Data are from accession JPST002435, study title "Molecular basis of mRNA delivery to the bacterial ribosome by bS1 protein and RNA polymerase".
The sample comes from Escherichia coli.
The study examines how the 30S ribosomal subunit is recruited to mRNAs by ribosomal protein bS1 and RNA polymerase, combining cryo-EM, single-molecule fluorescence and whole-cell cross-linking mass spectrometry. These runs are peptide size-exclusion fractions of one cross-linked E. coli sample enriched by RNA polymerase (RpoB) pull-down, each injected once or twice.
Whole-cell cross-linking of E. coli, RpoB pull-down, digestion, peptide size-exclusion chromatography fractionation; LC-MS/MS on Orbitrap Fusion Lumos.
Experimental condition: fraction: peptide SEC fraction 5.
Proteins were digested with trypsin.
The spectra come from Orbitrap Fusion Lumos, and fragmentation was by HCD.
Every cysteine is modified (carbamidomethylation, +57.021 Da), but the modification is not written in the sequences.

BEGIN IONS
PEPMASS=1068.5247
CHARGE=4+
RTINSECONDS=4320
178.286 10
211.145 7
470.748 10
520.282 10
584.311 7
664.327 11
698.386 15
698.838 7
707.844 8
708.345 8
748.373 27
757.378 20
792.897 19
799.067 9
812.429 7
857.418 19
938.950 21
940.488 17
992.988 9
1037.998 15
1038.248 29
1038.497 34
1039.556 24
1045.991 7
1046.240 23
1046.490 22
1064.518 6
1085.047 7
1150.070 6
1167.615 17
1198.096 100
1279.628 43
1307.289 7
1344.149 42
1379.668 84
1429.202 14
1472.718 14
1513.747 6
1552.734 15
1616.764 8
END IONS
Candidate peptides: none found
Precursor neutral mass: 4270.070 Da